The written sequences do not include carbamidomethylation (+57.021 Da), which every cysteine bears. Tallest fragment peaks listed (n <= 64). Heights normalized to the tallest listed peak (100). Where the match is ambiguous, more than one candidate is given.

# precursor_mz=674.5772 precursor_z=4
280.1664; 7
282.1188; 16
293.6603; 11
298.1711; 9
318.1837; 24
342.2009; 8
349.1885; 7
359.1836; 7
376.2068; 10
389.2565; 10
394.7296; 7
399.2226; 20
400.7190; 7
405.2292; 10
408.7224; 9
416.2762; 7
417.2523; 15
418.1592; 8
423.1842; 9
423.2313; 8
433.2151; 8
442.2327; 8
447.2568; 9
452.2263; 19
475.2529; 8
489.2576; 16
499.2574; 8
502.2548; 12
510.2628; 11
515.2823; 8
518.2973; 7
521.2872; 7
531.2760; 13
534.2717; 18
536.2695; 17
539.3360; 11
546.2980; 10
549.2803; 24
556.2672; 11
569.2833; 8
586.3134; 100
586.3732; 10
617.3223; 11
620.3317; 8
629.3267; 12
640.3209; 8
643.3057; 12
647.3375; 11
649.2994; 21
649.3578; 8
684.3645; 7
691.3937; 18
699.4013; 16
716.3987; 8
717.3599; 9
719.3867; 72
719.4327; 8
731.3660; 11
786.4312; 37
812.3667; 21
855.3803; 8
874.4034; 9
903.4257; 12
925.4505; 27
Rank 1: AVSGHPGLPMGCAPMGHILYDEVMR
Match confidence: 0.90
Chemical formula: C116H183N33O33S4 | Calculated mass: 2694.2539 Da | Precursor error: +9.6 ppm | Share of listed intensity explained: 32% | Cleavages seen: 9 of 24 | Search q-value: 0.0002 | Order taken from the database: A1-H5, G7-L8, M10-I18, V23-R25
Assignments: 282.1188 is int. SGH | 405.2292 is y3 | 408.7224 is b9++ | 423.1842 is int. PMGH | 452.2263 is b5 | 521.2872 is a6 | 534.2717 is y4 | 536.2695 is int. PMGHI | 549.2803 is b6 | 649.2994 is y5 | 691.3937 is a8 | 719.3867 is b8 | 812.3667 is y6 | 925.4505 is y7

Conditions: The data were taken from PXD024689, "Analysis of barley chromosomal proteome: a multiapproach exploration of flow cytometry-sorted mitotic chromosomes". Sample species: Hordeum vulgare. Experimental condition: strain: Morex. The enzyme used for digestion was trypsin. Recorded on maXis.